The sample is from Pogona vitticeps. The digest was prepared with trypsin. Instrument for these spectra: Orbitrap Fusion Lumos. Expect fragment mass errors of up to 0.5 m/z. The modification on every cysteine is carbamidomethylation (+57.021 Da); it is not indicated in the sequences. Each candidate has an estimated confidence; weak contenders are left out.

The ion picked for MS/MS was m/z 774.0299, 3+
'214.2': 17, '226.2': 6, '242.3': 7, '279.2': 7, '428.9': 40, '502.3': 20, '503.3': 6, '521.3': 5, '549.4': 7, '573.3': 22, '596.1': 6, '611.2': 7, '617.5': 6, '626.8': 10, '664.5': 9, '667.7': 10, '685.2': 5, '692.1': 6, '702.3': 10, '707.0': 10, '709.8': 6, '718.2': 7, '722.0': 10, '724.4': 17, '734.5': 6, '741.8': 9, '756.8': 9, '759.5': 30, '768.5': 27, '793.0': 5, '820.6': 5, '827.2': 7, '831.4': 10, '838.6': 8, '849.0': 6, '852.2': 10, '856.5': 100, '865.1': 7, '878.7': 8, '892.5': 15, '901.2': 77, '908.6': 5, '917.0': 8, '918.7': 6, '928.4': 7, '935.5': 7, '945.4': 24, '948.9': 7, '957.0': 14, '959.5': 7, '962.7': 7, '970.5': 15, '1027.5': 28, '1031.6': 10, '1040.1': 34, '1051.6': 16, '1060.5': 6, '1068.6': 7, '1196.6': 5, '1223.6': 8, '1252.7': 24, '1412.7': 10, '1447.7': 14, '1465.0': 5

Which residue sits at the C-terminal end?
Arginine, written R.

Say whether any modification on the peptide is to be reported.
Negative.

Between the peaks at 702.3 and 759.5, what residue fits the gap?
The residue mass of glycine (G) is 57.0, which matches the gap of 57.2.

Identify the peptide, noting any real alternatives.
QIYDPKYCPQGNPGEAANAAR
Conf.: near certain
Next best: -

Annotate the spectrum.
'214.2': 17 [a2], '226.2': 6 [unassigned], '242.3': 7 [b2], '279.2': 7 [unassigned], '428.9': 40 [y9(2+)], '502.3': 20 [y5], '503.3': 6 [unassigned], '521.3': 5 [unassigned], '549.4': 7 [unassigned], '573.3': 22 [y6], '596.1': 6 [unassigned], '611.2': 7 [unassigned], '617.5': 6 [unassigned], '626.8': 10 [y13(2+)], '664.5': 9 [unassigned], '667.7': 10 [unassigned], '685.2': 5 [unassigned], '692.1': 6 [unassigned], '702.3': 10 [y7], '707.0': 10 [y14(2+)], '709.8': 6 [unassigned], '718.2': 7 [unassigned], '722.0': 10 [unassigned], '724.4': 17 [unassigned], '734.5': 6 [unassigned], '741.8': 9 [unassigned], '756.8': 9 [unassigned], '759.5': 30 [y8], '768.5': 27 [unassigned], '793.0': 5 [unassigned], '820.6': 5 [unassigned], '827.2': 7 [unassigned], '831.4': 10 [unassigned], '838.6': 8 [unassigned], '849.0': 6 [unassigned], '852.2': 10 [y16(2+)], '856.5': 100 [y9], '865.1': 7 [unassigned], '878.7': 8 [unassigned], '892.5': 15 [unassigned], '901.2': 77 [y17(2+)], '908.6': 5 [b7], '917.0': 8 [unassigned], '918.7': 6 [unassigned], '928.4': 7 [unassigned], '935.5': 7 [unassigned], '945.4': 24 [b17(2+)], '948.9': 7 [unassigned], '957.0': 14 [unassigned], '959.5': 7 [unassigned], '962.7': 7 [unassigned], '970.5': 15 [y10], '1027.5': 28 [y11], '1031.6': 10 [unassigned], '1040.1': 34 [y19(2+)], '1051.6': 16 [unassigned], '1060.5': 6 [unassigned], '1068.6': 7 [b8], '1196.6': 5 [unassigned], '1223.6': 8 [unassigned], '1252.7': 24 [y13], '1412.7': 10 [y14], '1447.7': 14 [unassigned], '1465.0': 5 [unassigned]

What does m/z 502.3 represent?
The signal at m/z 502.3 corresponds to y5, namely the last 5 residues (ANAAR), charge 1+.

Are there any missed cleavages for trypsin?
Cleavage did not occur after K6; the total is 1.

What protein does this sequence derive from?
Calponin (CNN2, A0ABM5EL86), residues 272 to 292.